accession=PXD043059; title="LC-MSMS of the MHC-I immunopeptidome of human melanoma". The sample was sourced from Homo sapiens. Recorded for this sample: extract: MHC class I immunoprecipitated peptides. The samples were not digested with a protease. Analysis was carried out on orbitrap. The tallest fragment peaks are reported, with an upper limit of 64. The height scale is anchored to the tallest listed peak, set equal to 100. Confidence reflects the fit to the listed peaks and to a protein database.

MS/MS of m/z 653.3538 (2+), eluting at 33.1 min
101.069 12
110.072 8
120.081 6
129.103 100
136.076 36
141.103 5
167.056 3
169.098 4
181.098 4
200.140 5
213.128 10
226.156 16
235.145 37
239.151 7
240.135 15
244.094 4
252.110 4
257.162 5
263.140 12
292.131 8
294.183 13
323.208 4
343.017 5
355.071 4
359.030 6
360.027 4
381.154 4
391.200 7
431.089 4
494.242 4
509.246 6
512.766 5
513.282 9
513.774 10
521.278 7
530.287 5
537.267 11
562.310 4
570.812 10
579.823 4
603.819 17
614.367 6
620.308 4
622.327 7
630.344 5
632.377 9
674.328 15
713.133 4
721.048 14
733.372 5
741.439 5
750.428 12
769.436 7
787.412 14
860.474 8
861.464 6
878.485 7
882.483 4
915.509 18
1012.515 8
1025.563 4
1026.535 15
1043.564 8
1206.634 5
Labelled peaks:
y2 +KF 294.183
y4 +NE 537.267
y5 +H 674.328
y6 +I 787.412
y7 +K 915.509
y8 +Q 1043.564
y9 +Y 1206.634
y9++ 603.819
b2 +VY 263.140
b3 +Q 391.200
b5 +KI 632.377
b6 +H 769.436
b8 +NE 1012.515
b9++ +K 570.812
y8-H2O 1025.563
y8-NH3 1026.535
y8-H2O++ 513.282
y8-NH3++ 513.774
b5-H2O 614.367
a2 235.145
a6 741.439
internal NE 244.094
internal HN 252.110
internal QK 257.162
internal YQ 292.131
internal HNE 381.154
internal HNEK 509.246
Imm-H 110.072
Imm-F 120.081
Imm-Y 136.076
Suggested sequence: VYQKIHNEKF, probability 0.99
Formula: C61H92N16O16
Theoretical neutral mass: 1304.6877 Da
Precursor error: +4.1 ppm
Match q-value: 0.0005
Protein's organism: Homo sapiens
Precursor neutral mass: 1304.693 Da
Order taken from the database: N7-E8